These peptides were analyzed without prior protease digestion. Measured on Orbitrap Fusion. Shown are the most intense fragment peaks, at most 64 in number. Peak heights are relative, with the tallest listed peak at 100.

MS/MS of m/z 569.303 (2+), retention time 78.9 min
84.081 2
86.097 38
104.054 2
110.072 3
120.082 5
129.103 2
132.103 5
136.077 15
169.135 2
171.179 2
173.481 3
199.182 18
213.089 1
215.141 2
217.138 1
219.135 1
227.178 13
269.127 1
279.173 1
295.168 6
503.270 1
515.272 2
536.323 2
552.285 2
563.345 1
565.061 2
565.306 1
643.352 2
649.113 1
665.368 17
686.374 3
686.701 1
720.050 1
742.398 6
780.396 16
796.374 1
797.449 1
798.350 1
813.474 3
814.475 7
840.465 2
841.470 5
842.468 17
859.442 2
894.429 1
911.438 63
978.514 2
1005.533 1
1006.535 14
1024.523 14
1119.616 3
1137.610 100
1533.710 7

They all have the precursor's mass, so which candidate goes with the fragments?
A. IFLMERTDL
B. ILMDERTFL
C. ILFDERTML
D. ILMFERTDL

B (ILMDERTFL). Matched b and y fragment ions: 2 for A, 9 for B, 4 for C and 5 for D.

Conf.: 99%
Explained peaks:
132.103,y1
279.173,y2
536.323,y4
665.368,y5
780.396,y6
911.438,y7
1024.523,y8
227.178,b2
859.442,b7
199.182,a2
1137.610,precursor
86.097,immonium L/I
104.054,immonium M
120.082,immonium F